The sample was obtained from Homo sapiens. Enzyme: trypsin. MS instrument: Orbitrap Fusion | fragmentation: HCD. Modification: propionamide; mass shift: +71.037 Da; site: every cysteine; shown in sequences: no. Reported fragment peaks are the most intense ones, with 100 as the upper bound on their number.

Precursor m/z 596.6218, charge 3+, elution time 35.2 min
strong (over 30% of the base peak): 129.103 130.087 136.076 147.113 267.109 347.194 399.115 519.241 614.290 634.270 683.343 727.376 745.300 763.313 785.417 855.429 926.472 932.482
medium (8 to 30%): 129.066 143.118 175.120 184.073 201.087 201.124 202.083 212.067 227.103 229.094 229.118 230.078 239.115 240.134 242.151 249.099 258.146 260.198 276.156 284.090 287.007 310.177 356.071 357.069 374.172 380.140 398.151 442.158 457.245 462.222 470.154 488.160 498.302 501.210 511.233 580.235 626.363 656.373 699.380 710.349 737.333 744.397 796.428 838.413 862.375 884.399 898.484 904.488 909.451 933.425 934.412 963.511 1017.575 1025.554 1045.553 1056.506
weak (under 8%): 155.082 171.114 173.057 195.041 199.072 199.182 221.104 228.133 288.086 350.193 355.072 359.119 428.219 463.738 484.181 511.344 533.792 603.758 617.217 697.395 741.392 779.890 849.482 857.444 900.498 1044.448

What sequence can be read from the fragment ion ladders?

Precursor record: m/z 596.6218 | charge 3+ | neutral mass 1786.844 Da.

y-ion ladder, read starting at the C-terminus, from H2O plus a proton (19.018):
y1 147.113: +128.095 = K
y2 276.156: +129.043 = E
y3 347.194: +71.038 = A
y4 462.222: +115.028 = D
y5 519.241: +57.019 = G
y6 634.270: +115.029 = maybe D
y7 763.313: +129.043 = E
y8 862.375: +99.062 = V
y9 933.425: +71.050 = A
Difference between MH+ and the last y ion: 854.43 = a gap that this step does not resolve

The b series goes from the N-terminus, and its starting value is a proton (1.007):
b2 230.078: +229.071 = a gap that could be D + N
b4 501.210: +271.132 = a gap that could be D + R
b5 614.290: +113.080 = L/I
b6 727.376: +113.086 = L/I
b7 855.429: +128.053 = Q
b8 926.472: +71.043 = A
b9 1025.554: +99.082 = V

So far the sequence reads [gap 229.071][gap 271.132]LLQAVE[gap 115.029]GDAEK, with masses in place of the unread parts. L stands for leucine or isoleucine, which have the same mass.

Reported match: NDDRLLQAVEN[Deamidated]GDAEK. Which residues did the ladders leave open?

- ND: calculated 229.070, observed 229.071
- DR: calculated 271.128, observed 271.132
- N[Deamidated]: calculated 115.027, observed 115.029
Whole peptide: calculated 1786.833 Da, measured 1786.844.

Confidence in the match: very strong
Peak identities:
mz,ion
147.113,y1
276.156,y2
347.194,y3
462.222,y4
519.241,y5
634.270,y6
763.313,y7
862.375,y8
933.425,y9
779.890,y14(2+)
230.078,b2
501.210,b4
614.290,b5
727.376,b6
855.429,b7
428.219,b7(2+)
926.472,b8
463.738,b8(2+)
1025.554,b9
129.103,y1-H2O
130.087,y1-NH3
258.146,y2-H2O
745.300,y7-H2O
1044.448,y10-NH3
212.067,b2-H2O
484.181,b4-NH3
710.349,b6-NH3
838.413,b7-NH3
909.451,b8-NH3
202.083,a2
699.380,a6
143.118,internal-AV-CO
171.114,internal-AV
173.057,internal-N[Deamidated]G
201.087,internal-AE
201.124,internal-VE-CO
229.118,internal-VE
242.151,internal-LQ
288.086,internal-N[Deamidated]GD
359.119,internal-N[Deamidated]GDA
498.302,internal-DRLL